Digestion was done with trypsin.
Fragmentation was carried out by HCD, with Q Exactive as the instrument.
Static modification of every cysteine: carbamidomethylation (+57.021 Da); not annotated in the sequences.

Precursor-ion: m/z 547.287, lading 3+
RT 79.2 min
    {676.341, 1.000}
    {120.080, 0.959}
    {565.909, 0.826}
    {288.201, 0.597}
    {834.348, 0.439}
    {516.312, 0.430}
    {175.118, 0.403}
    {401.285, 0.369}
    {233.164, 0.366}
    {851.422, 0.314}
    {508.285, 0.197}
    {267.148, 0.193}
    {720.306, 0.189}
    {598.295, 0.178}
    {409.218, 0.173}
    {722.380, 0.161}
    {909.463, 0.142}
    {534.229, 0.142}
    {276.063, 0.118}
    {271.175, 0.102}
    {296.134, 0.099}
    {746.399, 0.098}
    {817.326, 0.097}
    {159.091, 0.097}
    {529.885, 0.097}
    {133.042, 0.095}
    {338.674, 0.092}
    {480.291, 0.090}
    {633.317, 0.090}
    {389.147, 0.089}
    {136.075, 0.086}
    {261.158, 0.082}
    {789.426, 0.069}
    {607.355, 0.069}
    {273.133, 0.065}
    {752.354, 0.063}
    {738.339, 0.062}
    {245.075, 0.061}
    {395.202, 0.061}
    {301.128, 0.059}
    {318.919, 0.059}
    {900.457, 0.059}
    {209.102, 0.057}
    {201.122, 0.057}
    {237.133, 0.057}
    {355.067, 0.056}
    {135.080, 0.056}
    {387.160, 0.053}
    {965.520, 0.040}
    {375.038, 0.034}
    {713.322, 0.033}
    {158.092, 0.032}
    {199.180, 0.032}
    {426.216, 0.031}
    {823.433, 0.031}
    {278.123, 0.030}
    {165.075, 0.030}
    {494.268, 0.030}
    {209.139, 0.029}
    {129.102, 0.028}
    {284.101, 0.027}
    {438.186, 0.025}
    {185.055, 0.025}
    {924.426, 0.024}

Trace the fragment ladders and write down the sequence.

Precursor neutral mass is 1638.839 Da (m/z 547.287, charge state 3+).

y ions read from the C-terminal end; the starting point is water plus a proton (19.018):
y1 175.118: +156.100 = R
y2 288.201: +113.083 = L/I
y3 401.285: +113.084 = L/I
y4 516.312: +115.027 = D
y5 676.341: +160.029 = C(+57.02)
y6 789.426: +113.085 = L/I
From the last y ion to the intact peptide (MH+): 850.42 = a gap (residues unknown)

b series, read from the N-terminus, starting from a proton (1.007):
b2 201.122: +200.115 = a gap (could be L/I + S, or T + V, in either order)
b4 409.218: +208.096 = a gap (could be A + H, in either order)
b5 508.285: +99.067 = V
b6 607.355: +99.070 = V
b7 722.380: +115.025 = D
b8 851.422: +129.042 = E

The steps fix [200.115 Da][208.096 Da]VVDELCDLLR, where a mass stands for residues that they leave open. Read L as L or I.

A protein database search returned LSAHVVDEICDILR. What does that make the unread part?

The gap of 200.115 is LS, calculated 200.116.
The gap of 208.096 is AH, calculated 208.096.
Total: 1638.840 Da calculated, 1638.839 Da from the precursor.

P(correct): 0.99
Assigned peaks: 133.042: immonium C(cam), 158.092: y1-NH3, 175.118: y1, 201.122: b2, 209.102: AH internal, 209.139: HV-CO internal, 237.133: HV internal, 245.075: DE internal, 271.175: y2-NH3, 276.063: CD internal, 278.123: SAH-H2O internal, 288.201: y2, 296.134: SAH internal, 338.674: y5(2+), 389.147: ICD internal, 395.202: SAHV internal, 401.285: y3, 409.218: b4, 426.216: b8(2+), 480.291: a5, 508.285: b5, 516.312: y4, 607.355: b6, 676.341: y5, 722.380: b7, 789.426: y6, 823.433: a8, 851.422: b8, 900.457: y7-H2O